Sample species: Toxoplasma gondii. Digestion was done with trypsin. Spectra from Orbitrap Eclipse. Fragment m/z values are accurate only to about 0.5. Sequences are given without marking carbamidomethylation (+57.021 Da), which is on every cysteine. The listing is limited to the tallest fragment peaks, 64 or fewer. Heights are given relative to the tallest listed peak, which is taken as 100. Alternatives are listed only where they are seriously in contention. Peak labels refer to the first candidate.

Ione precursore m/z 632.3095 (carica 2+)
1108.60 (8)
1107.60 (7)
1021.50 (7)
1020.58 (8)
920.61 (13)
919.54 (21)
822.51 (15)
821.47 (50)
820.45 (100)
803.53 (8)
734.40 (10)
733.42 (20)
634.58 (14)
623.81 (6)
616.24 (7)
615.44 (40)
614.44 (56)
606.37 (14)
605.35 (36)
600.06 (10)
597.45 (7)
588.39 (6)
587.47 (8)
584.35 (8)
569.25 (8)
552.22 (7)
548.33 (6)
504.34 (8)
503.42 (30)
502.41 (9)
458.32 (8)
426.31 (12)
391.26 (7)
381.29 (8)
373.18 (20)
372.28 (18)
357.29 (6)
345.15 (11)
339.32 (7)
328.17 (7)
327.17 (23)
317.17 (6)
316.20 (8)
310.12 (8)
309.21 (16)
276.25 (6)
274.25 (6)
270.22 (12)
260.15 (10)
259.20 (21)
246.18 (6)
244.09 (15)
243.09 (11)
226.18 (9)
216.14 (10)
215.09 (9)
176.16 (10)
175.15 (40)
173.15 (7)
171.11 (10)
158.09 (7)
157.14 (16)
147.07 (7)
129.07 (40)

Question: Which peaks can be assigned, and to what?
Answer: y1 (175.15), y2 (246.18), y5 (548.33), y6 (605.35), y7 (733.42), y8 (820.45), y9 (919.54), y10 (1020.58), y11 (1107.60), b2 (157.14), b3 (244.09), b4 (345.15), b3-H2O (226.18), b4-H2O (327.17), b5-H2O (426.31), a2 (129.07), a3 (216.14), y6 isotope (606.37), y7 isotope (734.40), y8 isotope (821.47), y9 isotope (920.61), y10 isotope (1021.50)

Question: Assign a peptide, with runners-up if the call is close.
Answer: GVSTVSQGCAAAR, very high

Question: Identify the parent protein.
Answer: Myosin J (TGME49_257470, A0A125YHI7), residues 799 to 811.

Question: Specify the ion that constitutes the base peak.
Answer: That's y8 at m/z 820.45, in other words the last 8 residues (SQGCAAAR), charge 1+.